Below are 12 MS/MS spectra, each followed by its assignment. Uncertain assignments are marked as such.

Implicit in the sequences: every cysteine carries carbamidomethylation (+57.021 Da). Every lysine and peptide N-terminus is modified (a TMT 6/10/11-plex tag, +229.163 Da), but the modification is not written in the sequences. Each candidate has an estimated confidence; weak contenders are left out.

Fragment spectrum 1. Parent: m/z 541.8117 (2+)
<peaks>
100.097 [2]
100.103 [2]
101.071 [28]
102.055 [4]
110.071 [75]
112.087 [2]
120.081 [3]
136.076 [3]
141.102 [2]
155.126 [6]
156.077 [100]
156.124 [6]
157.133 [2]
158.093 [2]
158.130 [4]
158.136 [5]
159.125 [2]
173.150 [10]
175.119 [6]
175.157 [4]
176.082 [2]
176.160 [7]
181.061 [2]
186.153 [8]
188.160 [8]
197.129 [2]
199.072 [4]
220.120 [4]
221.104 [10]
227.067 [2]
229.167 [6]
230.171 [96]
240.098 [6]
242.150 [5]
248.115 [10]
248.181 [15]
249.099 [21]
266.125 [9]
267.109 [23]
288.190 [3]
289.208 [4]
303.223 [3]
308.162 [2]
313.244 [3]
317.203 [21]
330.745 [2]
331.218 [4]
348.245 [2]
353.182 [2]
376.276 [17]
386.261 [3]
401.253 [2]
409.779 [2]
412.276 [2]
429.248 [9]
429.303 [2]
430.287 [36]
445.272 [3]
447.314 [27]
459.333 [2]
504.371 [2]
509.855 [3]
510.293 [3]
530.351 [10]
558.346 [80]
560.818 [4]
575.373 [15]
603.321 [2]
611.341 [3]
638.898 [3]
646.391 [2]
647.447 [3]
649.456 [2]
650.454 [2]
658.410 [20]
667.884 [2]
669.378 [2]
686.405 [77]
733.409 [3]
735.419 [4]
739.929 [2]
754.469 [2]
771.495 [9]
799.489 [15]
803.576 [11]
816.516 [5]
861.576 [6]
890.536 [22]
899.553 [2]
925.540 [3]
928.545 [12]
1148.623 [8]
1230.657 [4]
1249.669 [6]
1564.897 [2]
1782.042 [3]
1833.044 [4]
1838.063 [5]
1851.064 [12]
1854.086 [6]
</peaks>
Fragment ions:
- y1 +H, 156.077
- b1 +S, 317.203
- b2 +L, 430.287
- b3 +Q, 558.346
- b4 +Q, 686.405
- b5 +L, 799.489
- y2-H2O, 266.125
- y2-NH3, 267.109
- b2-H2O, 412.276
- b4-NH3, 669.378
- a1, 289.208
- a3, 530.351
- a4, 658.410
- a5, 771.495
- internal LQ, 242.150
- immonium Q, 101.071
- immonium H, 110.071
- whole tag, 230.171
Best match: SLQQLQH
Confidence: 65%

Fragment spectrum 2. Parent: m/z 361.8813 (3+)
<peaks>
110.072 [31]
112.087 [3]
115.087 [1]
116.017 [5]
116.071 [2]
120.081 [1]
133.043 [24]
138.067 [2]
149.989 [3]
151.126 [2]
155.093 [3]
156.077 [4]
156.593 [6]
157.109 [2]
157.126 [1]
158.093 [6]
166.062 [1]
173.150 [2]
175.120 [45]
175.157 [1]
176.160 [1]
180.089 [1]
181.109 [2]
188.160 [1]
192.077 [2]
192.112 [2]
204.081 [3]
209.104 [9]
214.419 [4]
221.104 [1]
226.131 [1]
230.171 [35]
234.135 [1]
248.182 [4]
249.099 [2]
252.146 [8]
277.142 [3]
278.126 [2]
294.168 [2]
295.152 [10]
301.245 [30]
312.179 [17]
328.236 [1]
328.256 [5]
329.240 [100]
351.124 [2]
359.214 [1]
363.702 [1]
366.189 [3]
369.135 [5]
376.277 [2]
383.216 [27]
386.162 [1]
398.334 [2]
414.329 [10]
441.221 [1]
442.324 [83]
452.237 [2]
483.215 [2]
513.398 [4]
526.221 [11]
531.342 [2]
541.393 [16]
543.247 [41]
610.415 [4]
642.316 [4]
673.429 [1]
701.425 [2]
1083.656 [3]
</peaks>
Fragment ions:
- y1 +R, 175.120
- y2 +H, 312.179
- y2^2, 156.593
- y3 +A, 383.216
- y3^2, 192.112
- y4 +C, 543.247
- y5 +V, 642.316
- b1 +V, 329.240
- b2 +L, 442.324
- b3 +V, 541.393
- b4 +C, 701.425
- y1-H2O, 157.109
- y1-NH3, 158.093
- y2-H2O, 294.168
- y2-NH3, 295.152
- y3-NH3, 366.189
- y4-NH3, 526.221
- a1, 301.245
- a2, 414.329
- a3, 513.398
- a4, 673.429
- internal AH-CO, 181.109
- internal AH, 209.104
- internal CAH, 369.135
- immonium H, 110.072
- immonium R-NH3, 112.087
- immonium C(cam), 133.043
- whole tag, 230.171
Best match: VLVCAHR
Confidence: 85%
Mods: only the fixed ones
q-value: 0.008
Taxon: Homo sapiens

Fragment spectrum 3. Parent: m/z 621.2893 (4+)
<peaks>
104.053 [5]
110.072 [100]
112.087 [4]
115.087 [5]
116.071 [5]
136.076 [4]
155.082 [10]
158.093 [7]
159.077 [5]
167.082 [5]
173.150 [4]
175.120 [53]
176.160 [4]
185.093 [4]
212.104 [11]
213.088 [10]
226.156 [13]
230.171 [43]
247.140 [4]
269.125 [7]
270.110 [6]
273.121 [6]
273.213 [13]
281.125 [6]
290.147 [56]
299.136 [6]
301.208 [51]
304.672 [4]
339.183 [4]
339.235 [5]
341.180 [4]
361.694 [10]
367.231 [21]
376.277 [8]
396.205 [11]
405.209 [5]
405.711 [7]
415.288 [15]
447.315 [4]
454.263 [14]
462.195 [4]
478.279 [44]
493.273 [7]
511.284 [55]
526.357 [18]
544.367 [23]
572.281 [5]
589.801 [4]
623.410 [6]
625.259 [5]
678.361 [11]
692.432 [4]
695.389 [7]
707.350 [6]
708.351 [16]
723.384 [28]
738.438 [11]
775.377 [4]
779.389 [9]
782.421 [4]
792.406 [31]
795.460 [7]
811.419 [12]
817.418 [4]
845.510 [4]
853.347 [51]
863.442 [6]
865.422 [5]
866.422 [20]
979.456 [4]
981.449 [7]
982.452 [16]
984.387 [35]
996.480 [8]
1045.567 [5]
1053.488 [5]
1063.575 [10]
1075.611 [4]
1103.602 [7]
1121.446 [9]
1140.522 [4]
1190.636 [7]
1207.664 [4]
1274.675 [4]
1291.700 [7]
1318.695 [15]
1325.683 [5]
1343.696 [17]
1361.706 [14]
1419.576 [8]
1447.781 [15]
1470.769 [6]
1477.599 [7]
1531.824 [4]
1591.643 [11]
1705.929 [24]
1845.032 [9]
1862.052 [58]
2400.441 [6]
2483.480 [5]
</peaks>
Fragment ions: nothing assigned
Best match: not identified

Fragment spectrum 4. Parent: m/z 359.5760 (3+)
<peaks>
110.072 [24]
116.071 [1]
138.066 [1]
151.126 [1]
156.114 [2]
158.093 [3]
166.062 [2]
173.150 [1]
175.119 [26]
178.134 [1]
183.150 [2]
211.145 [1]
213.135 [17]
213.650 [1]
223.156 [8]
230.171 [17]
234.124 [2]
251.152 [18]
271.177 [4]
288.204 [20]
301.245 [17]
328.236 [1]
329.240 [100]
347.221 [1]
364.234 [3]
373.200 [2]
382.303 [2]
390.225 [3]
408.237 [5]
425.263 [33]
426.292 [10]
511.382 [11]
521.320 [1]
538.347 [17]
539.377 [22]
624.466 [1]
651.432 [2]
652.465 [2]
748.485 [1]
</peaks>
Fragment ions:
- y1 +R, 175.119
- y2 +L, 288.204
- y3 +H, 425.263
- y3^2, 213.135
- y4 +L, 538.347
- y5 +L, 651.432
- y6 +P, 748.485
- b1 +V, 329.240
- b2 +P, 426.292
- b3 +L, 539.377
- b4 +L, 652.465
- y1-NH3, 158.093
- y2-NH3, 271.177
- y3-NH3, 408.237
- y4-NH3, 521.320
- a1, 301.245
- a3, 511.382
- a4, 624.466
- internal PL-CO, 183.150
- internal PL, 211.145
- internal LH-CO, 223.156
- internal LH, 251.152
- internal LLH, 364.234
- immonium H, 110.072
- whole tag, 230.171
Best match: VPLLHLR
Confidence: 90%
Mods: only the fixed ones
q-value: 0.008
Taxon: Homo sapiens

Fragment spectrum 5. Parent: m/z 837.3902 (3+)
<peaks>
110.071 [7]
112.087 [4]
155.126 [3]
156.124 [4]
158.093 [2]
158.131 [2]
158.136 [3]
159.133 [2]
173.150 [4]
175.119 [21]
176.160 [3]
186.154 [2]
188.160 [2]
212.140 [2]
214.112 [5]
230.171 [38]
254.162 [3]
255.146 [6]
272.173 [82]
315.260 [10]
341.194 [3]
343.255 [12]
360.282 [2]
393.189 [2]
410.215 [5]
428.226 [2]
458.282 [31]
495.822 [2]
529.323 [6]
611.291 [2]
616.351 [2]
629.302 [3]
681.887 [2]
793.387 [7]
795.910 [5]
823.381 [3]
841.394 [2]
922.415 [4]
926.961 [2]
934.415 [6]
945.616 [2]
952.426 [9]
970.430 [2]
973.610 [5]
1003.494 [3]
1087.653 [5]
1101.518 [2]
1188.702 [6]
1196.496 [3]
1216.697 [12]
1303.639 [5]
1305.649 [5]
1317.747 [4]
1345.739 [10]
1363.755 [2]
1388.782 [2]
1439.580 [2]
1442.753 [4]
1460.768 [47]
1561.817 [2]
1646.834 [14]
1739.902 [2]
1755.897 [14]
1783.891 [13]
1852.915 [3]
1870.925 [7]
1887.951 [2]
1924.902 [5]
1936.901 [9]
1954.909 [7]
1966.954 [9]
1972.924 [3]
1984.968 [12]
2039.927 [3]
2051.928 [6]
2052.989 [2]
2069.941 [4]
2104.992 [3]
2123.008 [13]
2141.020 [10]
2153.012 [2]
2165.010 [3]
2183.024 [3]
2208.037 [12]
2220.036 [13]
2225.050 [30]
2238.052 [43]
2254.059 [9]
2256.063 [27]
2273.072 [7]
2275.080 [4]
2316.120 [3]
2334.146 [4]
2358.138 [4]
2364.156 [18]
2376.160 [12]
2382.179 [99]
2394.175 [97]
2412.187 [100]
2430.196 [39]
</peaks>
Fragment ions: nothing assigned
Best match: none found

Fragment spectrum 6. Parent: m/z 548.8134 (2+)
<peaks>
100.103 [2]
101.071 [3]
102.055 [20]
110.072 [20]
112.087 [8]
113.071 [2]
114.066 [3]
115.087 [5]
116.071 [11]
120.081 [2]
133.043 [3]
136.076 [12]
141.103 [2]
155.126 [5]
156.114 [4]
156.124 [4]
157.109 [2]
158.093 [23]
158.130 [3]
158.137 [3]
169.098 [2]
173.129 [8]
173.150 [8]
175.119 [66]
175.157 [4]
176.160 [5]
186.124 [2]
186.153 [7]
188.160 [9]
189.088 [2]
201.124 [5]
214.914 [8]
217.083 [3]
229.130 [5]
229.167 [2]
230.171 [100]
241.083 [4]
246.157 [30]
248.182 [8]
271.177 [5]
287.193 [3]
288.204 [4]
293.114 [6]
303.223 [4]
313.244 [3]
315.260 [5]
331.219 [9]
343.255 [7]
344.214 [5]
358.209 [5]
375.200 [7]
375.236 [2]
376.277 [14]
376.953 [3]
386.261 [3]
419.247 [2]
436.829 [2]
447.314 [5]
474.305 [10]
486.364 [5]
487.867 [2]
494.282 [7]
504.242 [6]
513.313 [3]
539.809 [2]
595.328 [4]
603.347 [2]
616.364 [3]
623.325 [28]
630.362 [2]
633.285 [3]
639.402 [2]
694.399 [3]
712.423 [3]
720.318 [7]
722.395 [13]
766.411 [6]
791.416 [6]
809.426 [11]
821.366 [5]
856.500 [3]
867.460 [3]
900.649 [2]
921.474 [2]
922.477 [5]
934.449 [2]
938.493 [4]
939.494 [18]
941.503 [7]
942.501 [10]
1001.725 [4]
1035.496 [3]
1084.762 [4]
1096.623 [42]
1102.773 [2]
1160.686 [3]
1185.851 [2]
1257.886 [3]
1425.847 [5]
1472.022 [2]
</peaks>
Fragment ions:
- y1 +R, 175.119
- y2 +L, 288.204
- y3 +S, 375.236
- y4 +V, 474.305
- y5 +E, 603.347
- y6 +Y, 766.411
- b1 +T, 331.219
- b2 +Y, 494.282
- b3 +E, 623.325
- b4 +V, 722.395
- b5 +S, 809.426
- y1-H2O, 157.109
- y1-NH3, 158.093
- y2-NH3, 271.177
- y3-NH3, 358.209
- y6-NH3^2, 375.200
- b5-H2O, 791.416
- a1, 303.223
- a3, 595.328
- a4, 694.399
- parent-H2O^2, 539.809
- parent, 1096.623
- immonium E, 102.055
- immonium R-NH3, 112.087
- immonium Y, 136.076
- whole tag, 230.171
Best match: TYEVSLR
Confidence: 85%
Mods: only the fixed ones
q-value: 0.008
Taxon: Homo sapiens

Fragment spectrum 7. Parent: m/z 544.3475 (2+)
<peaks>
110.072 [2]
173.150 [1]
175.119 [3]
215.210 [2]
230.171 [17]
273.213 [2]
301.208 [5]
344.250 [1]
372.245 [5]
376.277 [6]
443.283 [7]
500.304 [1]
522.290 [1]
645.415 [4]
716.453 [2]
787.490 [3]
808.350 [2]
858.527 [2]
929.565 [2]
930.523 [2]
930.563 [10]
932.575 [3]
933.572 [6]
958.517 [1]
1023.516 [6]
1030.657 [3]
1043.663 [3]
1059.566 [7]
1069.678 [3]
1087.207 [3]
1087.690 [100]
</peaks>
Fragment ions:
- y1 +K, 376.277
- y4 +TPA, 645.415
- y5 +A, 716.453
- y6 +A, 787.490
- b1 +A, 301.208
- b2 +A, 372.245
- b3 +A, 443.283
- a1, 273.213
- a2, 344.250
- parent, 1087.690
- whole tag, 230.171
Best match: AAATPAK
Confidence: 50%

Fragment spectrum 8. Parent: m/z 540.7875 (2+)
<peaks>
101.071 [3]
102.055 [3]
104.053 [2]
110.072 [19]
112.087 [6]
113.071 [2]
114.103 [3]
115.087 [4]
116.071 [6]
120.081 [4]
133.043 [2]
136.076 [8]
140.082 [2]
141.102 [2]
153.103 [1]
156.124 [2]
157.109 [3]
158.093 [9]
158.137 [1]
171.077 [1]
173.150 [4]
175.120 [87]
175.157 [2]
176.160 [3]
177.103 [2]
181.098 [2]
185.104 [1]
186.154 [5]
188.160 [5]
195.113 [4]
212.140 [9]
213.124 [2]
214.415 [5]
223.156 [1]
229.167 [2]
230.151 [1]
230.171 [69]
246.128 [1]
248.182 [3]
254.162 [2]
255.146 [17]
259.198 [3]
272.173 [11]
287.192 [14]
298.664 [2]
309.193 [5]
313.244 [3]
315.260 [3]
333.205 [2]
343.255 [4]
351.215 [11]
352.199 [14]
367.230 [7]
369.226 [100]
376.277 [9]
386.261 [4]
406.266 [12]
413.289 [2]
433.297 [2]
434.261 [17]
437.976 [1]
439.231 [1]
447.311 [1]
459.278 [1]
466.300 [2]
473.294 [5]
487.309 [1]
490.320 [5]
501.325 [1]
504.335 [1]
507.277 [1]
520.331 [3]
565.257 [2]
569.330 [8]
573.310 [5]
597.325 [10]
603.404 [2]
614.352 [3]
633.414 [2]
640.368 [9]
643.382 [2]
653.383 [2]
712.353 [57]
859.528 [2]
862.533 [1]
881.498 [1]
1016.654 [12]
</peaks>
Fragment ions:
- y1 +R, 175.120
- y2 +P, 272.173
- y3 +P, 369.226
- b1 +G, 287.192
- b2 +F, 434.261
- b3 +Y, 597.325
- b4 +D, 712.353
- y1-H2O, 157.109
- y1-NH3, 158.093
- y2-H2O, 254.162
- y2-NH3, 255.146
- y3-H2O, 351.215
- y3-NH3, 352.199
- a1, 259.198
- a2, 406.266
- a3, 569.330
- internal PP, 195.113
- immonium R-NH3, 112.087
- immonium F, 120.081
- immonium Y, 136.076
- whole tag, 230.171
Best match: GFYDPPR
Confidence: 75%

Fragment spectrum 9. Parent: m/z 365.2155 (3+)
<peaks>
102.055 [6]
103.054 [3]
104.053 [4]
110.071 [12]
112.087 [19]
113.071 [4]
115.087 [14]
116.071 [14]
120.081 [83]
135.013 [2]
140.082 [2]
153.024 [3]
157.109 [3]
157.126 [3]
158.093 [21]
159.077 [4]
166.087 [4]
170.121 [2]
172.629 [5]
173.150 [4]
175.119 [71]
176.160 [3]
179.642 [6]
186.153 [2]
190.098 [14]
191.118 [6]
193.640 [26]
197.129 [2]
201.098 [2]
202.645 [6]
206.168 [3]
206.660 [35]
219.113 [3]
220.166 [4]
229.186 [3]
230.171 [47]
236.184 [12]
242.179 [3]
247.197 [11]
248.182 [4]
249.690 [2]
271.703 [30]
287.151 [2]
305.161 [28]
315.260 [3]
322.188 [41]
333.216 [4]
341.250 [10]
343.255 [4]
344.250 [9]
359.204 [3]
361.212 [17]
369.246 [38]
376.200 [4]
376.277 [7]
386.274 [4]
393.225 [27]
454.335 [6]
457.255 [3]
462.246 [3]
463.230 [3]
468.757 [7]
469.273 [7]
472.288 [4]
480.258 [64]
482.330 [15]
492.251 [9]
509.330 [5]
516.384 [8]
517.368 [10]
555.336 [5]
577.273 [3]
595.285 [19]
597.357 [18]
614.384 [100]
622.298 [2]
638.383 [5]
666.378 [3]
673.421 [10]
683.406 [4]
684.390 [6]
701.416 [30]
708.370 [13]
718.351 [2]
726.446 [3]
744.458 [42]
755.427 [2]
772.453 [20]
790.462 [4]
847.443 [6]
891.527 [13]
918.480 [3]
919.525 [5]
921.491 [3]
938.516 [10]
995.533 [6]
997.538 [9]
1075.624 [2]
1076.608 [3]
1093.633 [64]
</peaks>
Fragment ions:
- y1 +R, 175.119
- y2 +F, 322.188
- y3 +A, 393.225
- y4 +S, 480.258
- y5 +D, 595.285
- y6 +L, 708.370
- b1 +R, 386.274
- b1^2, 193.640
- b3 +LD, 614.384
- b4 +S, 701.416
- b5 +A, 772.453
- b6 +F, 919.525
- y1-H2O, 157.109
- y1-NH3, 158.093
- y2-NH3, 305.161
- y3-NH3, 376.200
- y4-H2O, 462.246
- y4-NH3, 463.230
- y5-H2O, 577.273
- b2-NH3, 482.330
- b3-NH3, 597.357
- b4-H2O, 683.406
- b4-NH3, 684.390
- b5-NH3, 755.427
- a4, 673.421
- a5, 744.458
- a6, 891.527
- parent, 1093.633
- internal SA, 159.077
- internal AF-CO, 191.118
- internal AF, 219.113
- immonium R-NH3, 112.087
- immonium F, 120.081
- whole tag, 230.171
Best match: RLDSAFR
Confidence: 95%
Mods: only the fixed ones
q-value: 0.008
Taxon: Homo sapiens

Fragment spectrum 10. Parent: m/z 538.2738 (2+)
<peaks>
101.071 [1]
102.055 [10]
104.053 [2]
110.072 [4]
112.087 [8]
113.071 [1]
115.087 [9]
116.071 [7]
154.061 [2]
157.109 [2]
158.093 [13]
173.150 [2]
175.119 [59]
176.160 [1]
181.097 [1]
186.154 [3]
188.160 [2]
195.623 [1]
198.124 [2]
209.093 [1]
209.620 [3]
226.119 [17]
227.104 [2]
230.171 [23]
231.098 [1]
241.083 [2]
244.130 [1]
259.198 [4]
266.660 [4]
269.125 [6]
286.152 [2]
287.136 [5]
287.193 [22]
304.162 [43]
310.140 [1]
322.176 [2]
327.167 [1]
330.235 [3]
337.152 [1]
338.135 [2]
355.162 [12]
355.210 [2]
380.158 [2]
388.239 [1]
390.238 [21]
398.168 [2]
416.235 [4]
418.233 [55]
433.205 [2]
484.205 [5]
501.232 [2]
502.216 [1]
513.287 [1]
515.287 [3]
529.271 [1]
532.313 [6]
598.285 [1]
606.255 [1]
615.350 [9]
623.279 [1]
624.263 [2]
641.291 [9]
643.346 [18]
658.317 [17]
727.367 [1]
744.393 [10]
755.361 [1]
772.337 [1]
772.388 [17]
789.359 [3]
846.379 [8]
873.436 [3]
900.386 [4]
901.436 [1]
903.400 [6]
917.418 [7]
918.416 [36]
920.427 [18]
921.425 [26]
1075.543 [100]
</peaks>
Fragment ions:
- y1 +R, 175.119
- y2 +E, 304.162
- y3 +E, 433.205
- y5 +PQ, 658.317
- y6 +M, 789.359
- b1 +G, 287.193
- b2 +M, 418.233
- b3 +P, 515.287
- b4 +Q, 643.346
- b5 +E, 772.388
- b6 +E, 901.436
- y1-H2O, 157.109
- y1-NH3, 158.093
- y2-H2O, 286.152
- y2-NH3, 287.136
- y5-NH3, 641.291
- y6-NH3, 772.337
- b5-NH3, 755.361
- a1, 259.198
- a2, 390.238
- a4, 615.350
- a5, 744.393
- a6, 873.436
- parent-H2O^2, 529.271
- parent, 1075.543
- internal PQ-CO, 198.124
- internal PQ, 226.119
- internal PQE-H2O, 337.152
- internal PQE, 355.162
- internal PQEE, 484.205
- immonium Q, 101.071
- immonium E, 102.055
- immonium M, 104.053
- immonium R-NH3, 112.087
- whole tag, 230.171
Best match: GMPQEER
Confidence: 75%

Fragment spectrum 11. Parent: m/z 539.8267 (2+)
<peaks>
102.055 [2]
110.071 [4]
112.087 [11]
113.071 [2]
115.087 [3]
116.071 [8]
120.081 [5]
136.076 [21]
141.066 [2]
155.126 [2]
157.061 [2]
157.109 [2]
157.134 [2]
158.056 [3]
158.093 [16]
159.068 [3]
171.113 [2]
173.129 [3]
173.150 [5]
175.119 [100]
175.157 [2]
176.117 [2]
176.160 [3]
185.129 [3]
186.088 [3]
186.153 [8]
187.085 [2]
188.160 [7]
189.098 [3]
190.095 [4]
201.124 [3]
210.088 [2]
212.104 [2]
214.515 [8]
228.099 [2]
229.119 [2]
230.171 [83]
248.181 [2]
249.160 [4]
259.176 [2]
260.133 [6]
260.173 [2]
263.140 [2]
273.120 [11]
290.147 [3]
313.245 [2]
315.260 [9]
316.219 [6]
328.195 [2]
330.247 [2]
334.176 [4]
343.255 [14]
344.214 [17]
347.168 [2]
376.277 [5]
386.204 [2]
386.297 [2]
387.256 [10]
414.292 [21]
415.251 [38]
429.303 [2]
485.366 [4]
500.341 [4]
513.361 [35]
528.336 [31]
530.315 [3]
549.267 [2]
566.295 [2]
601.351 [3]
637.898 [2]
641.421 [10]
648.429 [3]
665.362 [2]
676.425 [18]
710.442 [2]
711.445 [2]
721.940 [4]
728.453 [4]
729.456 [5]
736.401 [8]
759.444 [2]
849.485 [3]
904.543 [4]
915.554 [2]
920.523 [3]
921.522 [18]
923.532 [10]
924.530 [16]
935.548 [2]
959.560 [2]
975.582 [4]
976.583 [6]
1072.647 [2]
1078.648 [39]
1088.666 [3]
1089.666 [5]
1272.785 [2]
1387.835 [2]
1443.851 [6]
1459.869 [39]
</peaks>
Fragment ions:
- y1 +R, 175.119
- y2 +D, 290.147
- y4 +YI, 566.295
- y5 +V, 665.362
- y6 +A, 736.401
- b1 +L, 343.255
- b2 +A, 414.292
- b3 +V, 513.361
- b4 +Y, 676.425
- b6 +ID, 904.543
- y1-H2O, 157.109
- y1-NH3, 158.093
- y2-NH3, 273.120
- y3-NH3, 386.204
- y4-NH3, 549.267
- a1, 315.260
- a2, 386.297
- a3, 485.366
- a4, 648.429
- parent, 1078.648
- internal AVY, 334.176
- immonium R-NH3, 112.087
- immonium Y, 136.076
- whole tag, 230.171
Best match: LAVYIDR
Confidence: 80%

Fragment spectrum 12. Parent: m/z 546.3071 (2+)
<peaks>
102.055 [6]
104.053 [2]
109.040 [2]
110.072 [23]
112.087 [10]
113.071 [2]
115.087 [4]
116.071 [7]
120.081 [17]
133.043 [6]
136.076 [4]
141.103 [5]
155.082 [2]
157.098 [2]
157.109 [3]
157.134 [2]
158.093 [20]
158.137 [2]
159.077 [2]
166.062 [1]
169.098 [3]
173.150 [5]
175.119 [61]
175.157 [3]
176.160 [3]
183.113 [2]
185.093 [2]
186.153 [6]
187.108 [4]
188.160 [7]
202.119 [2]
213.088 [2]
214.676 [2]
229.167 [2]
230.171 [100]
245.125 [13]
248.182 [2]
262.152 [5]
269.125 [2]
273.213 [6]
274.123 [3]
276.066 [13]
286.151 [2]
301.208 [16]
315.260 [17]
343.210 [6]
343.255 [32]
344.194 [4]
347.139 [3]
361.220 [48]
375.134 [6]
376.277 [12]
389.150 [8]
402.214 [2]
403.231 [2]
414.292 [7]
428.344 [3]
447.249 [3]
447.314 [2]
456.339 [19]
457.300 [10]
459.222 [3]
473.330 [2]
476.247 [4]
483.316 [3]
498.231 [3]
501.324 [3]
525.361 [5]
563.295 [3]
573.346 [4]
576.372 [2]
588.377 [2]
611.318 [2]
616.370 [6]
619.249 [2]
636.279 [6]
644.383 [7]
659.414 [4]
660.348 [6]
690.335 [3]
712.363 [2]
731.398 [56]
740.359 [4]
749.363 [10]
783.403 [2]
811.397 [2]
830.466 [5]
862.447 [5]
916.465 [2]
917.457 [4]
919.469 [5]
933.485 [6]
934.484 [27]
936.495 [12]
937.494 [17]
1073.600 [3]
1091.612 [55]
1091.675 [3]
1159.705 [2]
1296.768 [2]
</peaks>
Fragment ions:
- y1 +R, 175.119
- y2 +S, 262.152
- y3 +V, 361.220
- y4 +D, 476.247
- y5 +C, 636.279
- y6 +I, 749.363
- b1 +L, 343.255
- b2 +I, 456.339
- b3 +C, 616.370
- b4 +D, 731.398
- b5 +V, 830.466
- y1-H2O, 157.109
- y1-NH3, 158.093
- y2-NH3, 245.125
- y3-H2O, 343.210
- y3-NH3, 344.194
- y4-NH3, 459.222
- y5-NH3, 619.249
- a1, 315.260
- a2, 428.344
- a3, 588.377
- parent, 1091.612
- internal CDV, 375.134
- internal ICD, 389.150
- immonium R-NH3, 112.087
- immonium C(cam), 133.043
- whole tag, 230.171
Best match: LICDVSR
Confidence: 90%
Mods: only the fixed ones
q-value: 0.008
Taxon: Homo sapiens

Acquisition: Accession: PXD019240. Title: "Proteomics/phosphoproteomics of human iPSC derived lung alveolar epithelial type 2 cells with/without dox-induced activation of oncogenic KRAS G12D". The sample was obtained from Homo sapiens. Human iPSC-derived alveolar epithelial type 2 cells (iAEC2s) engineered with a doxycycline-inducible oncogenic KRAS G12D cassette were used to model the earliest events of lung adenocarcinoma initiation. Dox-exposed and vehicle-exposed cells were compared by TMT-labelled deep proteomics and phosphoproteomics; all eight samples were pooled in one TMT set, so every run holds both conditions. Proteins were subjected to digestion with trypsin. The mass spectrometer was Q Exactive HF-X. Peaks come from MaxQuant's processed lists, in which most multiply charged fragments are given as 1+.